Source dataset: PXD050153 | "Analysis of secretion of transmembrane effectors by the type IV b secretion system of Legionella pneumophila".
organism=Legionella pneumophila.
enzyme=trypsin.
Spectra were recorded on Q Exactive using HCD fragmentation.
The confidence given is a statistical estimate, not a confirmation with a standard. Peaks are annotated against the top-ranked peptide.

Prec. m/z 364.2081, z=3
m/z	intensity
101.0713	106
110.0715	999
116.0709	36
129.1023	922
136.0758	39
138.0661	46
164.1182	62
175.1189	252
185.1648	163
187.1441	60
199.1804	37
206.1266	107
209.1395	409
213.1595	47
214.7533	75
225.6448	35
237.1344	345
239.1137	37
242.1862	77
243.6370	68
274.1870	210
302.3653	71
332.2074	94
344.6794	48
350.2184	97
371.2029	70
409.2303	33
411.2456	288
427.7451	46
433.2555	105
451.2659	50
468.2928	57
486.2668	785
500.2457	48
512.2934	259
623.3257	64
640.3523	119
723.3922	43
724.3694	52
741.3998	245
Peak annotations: Q immonium 101.0713, H immonium 110.0715, y1 175.1189, internal VI-CO 185.1648, y3²⁺ 206.1266, a2 209.1395, internal VI 213.1595, b2 237.1344, internal TH 239.1137, y2 274.1870, b3-H2O 332.2074, b3 350.2184, y6²⁺ 371.2029, y3 411.2456, y7²⁺ 427.7451, b4-H2O 433.2555, b4 451.2659, y4 512.2934, y5-NH3 623.3257, y5 640.3523, y6-H2O 723.3922, y6-NH3 724.3694, y6 741.3998
Assignment: HVITQTHVR
Assignment confidence: 0.99
Other contenders: none
Theoretical neutral mass: 1089.6043 Da
Matched intensity: 63%
Organism: Legionella pneumophila
Precursor neutral mass: 1089.602 Da
Order taken from the database: H1-V2